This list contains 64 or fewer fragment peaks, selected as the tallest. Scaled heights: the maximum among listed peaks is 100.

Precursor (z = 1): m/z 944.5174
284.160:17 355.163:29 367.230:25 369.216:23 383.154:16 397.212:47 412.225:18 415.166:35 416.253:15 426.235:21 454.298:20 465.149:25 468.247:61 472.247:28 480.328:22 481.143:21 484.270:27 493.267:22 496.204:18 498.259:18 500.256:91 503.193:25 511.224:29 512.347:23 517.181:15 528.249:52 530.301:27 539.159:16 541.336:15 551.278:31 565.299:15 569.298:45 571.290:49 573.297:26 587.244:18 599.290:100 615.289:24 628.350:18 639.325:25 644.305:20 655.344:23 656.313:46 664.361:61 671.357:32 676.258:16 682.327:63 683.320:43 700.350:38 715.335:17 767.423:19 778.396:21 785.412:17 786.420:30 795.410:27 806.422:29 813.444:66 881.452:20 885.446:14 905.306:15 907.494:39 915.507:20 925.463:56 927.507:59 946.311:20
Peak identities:
b4 415.166
b5 528.249
b6 599.290
b7 700.350
b8 813.444
y5-H2O 512.347
b7-H2O 682.327
b8-H2O 795.410
a5 500.256
a6 571.290
precursor-NH3 927.507
internal-PADI 397.212
internal-PADIA 468.247
internal-PADIAT 569.298
b7-H2O 13C 683.320
Top candidate: MPADIATLL (very strong)
Chemical formula: C42H73N9O13S; Theoretical neutral mass: 943.5049 Da; Matched intensity: 41%; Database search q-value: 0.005; Taxon: Homo sapiens; Order not fixed by the main ion series: M1-D4

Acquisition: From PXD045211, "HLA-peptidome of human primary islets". Taxonomy: Homo sapiens. Islets lysed by bead beating in IGEPAL buffer; HLA-I complexes immunoprecipitated with W6/32 beads, peptides acid-eluted, 5 kDa filtered, C18 cleaned; nanoElute Aurora C18 60 min gradient on timsTOF SCP, DDA-PASEF. Recorded for this sample: material: pancreatic islets; clinical group: non-diabetic donor; treatment: none (untreated); extract: HLA class I-bound peptides (W6/32 immunoprecipitation). Proteolytic digestion was not part of the sample preparation. MS instrument: timsTOF SCP.